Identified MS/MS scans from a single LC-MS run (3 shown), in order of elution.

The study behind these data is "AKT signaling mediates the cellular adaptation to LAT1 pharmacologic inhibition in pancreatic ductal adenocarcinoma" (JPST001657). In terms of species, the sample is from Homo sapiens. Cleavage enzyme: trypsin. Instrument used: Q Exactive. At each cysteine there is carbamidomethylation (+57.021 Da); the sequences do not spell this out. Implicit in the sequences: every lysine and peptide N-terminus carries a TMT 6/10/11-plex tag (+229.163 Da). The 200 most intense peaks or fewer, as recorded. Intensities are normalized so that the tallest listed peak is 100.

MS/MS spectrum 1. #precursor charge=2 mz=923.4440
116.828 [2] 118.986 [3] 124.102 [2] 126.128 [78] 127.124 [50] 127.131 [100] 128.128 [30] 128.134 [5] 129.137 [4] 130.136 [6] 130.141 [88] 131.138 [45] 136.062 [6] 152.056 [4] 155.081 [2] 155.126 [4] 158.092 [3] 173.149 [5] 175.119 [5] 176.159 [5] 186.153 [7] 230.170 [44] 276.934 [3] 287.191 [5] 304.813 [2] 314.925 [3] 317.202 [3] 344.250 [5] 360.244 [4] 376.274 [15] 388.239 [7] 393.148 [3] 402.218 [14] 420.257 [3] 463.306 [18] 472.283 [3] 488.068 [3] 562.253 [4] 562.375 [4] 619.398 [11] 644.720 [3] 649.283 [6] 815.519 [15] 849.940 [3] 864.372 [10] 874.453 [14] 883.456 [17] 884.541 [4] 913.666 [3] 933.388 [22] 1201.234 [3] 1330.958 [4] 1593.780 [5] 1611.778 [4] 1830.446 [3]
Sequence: GDCSTNS[Phospho]PVGVSK [almost certain]
Precursor error: -0.6 ppm | Protein's organism: Homo sapiens | Order not shown by the fragments: T5-N6, P8-V9
Explained peaks: 376.274 is y1 | 463.306 is y2 | 562.375 is y3 | 619.398 is y4 | 815.519 is y6 | 287.191 is b1 | 402.218 is b2 | 562.253 is b3 | 649.283 is b4 | 864.372 is b6 | 884.541 is y7-H3PO4 | 933.388 is b7-H3PO4 | 874.453 is p-H3PO4++ | 230.170 is whole tag | 126.128 is reporter ion | 127.124 is reporter ion | 127.131 is reporter ion | 128.128 is reporter ion | 128.134 is reporter ion | 129.137 is reporter ion | 130.136 is reporter ion | 130.141 is reporter ion | 131.138 is reporter ion

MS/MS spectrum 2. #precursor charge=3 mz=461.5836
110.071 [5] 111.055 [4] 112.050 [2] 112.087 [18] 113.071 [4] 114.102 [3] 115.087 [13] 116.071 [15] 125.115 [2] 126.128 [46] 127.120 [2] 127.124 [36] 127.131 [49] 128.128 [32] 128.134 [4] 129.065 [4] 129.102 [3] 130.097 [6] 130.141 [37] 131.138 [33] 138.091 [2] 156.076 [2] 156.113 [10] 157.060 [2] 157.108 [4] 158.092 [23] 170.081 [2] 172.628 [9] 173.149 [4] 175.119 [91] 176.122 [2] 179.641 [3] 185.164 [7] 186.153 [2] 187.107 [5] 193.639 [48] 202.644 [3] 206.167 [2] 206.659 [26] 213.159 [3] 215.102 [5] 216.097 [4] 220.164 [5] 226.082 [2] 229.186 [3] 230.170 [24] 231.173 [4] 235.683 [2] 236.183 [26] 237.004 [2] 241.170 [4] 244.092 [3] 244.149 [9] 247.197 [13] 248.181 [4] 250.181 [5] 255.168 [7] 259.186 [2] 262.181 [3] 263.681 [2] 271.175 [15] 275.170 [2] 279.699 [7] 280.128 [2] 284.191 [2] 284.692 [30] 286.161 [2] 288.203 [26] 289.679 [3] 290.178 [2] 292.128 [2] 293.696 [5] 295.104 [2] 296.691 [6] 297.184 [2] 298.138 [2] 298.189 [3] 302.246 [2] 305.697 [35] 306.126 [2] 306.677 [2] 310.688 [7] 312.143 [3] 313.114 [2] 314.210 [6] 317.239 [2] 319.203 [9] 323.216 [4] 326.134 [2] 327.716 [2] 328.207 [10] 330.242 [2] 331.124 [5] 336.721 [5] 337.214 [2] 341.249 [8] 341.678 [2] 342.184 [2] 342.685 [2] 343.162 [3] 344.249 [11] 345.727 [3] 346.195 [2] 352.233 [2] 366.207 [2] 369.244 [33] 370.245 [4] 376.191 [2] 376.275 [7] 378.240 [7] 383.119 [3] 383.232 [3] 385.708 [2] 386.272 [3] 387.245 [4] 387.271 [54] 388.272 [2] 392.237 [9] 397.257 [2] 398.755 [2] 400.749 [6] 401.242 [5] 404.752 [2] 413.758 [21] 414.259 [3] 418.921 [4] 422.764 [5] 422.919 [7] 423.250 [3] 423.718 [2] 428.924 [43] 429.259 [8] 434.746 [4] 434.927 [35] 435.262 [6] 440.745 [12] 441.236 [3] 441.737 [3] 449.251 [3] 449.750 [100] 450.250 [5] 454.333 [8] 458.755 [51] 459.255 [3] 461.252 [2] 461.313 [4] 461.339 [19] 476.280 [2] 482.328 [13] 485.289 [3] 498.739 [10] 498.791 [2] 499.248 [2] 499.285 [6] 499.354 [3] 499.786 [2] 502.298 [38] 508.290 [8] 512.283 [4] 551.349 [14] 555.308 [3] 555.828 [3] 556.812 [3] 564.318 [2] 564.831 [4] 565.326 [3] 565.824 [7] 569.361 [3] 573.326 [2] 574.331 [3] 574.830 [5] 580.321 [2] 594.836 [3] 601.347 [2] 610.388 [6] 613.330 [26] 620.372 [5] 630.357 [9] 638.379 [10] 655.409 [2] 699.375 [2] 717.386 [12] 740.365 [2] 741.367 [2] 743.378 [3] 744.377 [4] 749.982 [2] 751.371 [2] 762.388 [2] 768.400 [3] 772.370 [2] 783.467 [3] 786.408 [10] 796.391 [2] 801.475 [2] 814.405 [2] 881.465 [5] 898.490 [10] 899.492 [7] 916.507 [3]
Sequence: RLS[Phospho]SQDVLR [highly likely]; alternatively RLSS[Phospho]QDVLR [less likely]
The doubt is over which residue is modified.
Precursor error: +0.6 ppm | Protein's organism: Homo sapiens | Order not shown by the fragments: none
Explained peaks for the first candidate: 175.119 is y1 | 288.203 is y2 | 387.271 is y3 | 502.298 is y4 | 630.357 is y5 | 717.386 is y6 | 386.272 is b1 | 193.639 is b1++ | 499.354 is b2 | 250.181 is b2++ | 498.739 is b6++ | 157.108 is y1-H2O | 158.092 is y1-NH3 | 271.175 is y2-NH3 | 613.330 is y5-NH3 | 306.677 is y5-H2O++ | 699.375 is y6-H2O | 786.408 is y7-H3PO4 | 482.328 is b2-NH3 | 284.692 is b3-H3PO4++ | 655.409 is b4-H3PO4 | 328.207 is b4-H3PO4++ | 783.467 is b5-H3PO4 | 392.237 is b5-H3PO4++ | 898.490 is b6-H3PO4 | 449.750 is b6-H3PO4++ | 499.285 is b7-H3PO4++ | 555.828 is b8-H3PO4++ | 428.924 is p-H3PO4+++ | 185.164 is internal VL-CO | 187.107 is internal DV-CO | 213.159 is internal VL | 215.102 is internal DV | 216.097 is internal SQ | 244.092 is internal QD | 313.114 is internal SQD-H2O | 331.124 is internal SQD | 343.162 is internal QDV | 112.087 is Imm-R-NH3 | 230.170 is whole tag | 126.128 is reporter ion | 127.120 is reporter ion | 127.124 is reporter ion | 127.131 is reporter ion | 128.128 is reporter ion | 128.134 is reporter ion | 130.141 is reporter ion | 131.138 is reporter ion | 176.122 is y1 isotope | 231.173 is whole tag isotope | 388.272 is y3 isotope | 429.259 is p-H3PO4+++ isotope | 450.250 is b6-H3PO4++ isotope | 499.786 is b7-H3PO4++ isotope | 899.492 is b6-H3PO4 isotope

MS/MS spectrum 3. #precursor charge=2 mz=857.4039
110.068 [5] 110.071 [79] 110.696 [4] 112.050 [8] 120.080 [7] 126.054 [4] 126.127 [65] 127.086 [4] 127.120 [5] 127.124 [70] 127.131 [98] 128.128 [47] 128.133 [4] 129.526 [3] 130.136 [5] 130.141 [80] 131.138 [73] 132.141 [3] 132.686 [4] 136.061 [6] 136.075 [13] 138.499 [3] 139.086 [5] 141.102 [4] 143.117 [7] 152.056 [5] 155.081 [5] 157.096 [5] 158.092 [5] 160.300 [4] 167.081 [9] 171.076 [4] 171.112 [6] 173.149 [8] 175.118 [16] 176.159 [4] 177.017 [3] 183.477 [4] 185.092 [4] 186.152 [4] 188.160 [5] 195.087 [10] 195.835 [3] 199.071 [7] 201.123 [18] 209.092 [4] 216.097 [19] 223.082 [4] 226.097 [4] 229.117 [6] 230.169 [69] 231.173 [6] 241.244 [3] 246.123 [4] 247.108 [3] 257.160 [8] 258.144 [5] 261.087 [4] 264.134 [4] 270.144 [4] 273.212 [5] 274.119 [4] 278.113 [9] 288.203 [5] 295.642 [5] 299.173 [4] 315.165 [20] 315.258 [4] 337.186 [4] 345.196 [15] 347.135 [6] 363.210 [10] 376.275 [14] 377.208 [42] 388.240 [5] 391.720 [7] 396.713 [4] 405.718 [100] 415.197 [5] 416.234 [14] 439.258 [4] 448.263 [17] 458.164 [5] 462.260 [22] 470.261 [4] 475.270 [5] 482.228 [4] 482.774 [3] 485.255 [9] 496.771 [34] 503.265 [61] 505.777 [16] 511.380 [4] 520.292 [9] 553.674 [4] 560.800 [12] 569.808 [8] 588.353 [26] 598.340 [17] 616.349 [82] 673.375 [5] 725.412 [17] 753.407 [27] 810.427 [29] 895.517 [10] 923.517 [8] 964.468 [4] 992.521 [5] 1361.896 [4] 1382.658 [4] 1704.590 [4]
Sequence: DASLHGLSQYNS[Phospho]L [highly likely]; alternatively DASLHGLS[Phospho]QYNSL [less likely]
The doubt is over which residue is modified.
Precursor error: -2.4 ppm | Protein's organism: Homo sapiens | Order not shown by the fragments: Y10-L13
Explained peaks for the first candidate: 345.196 is b1 | 416.234 is b2 | 503.265 is b3 | 616.349 is b4 | 753.407 is b5 | 810.427 is b6 | 405.718 is b6++ | 923.517 is b7 | 462.260 is b7++ | 505.777 is b8++ | 569.808 is b9++ | 201.123 is y2-H3PO4 | 315.165 is y3-H3PO4 | 485.255 is b3-H2O | 598.340 is b4-H2O | 396.713 is b6-H2O++ | 496.771 is b8-H2O++ | 560.800 is b9-H2O++ | 388.240 is a2 | 475.270 is a3 | 588.353 is a4 | 725.412 is a5 | 895.517 is a7 | 143.117 is internal GL-CO | 171.112 is internal GL | 195.087 is internal HG | 216.097 is internal SQ | 258.144 is internal GLS | 278.113 is internal YN | 110.071 is Imm-H | 136.075 is Imm-Y | 230.169 is whole tag | 126.127 is reporter ion | 127.120 is reporter ion | 127.124 is reporter ion | 127.131 is reporter ion | 128.128 is reporter ion | 128.133 is reporter ion | 130.136 is reporter ion | 130.141 is reporter ion | 131.138 is reporter ion | 132.141 is reporter ion isotope | 231.173 is whole tag isotope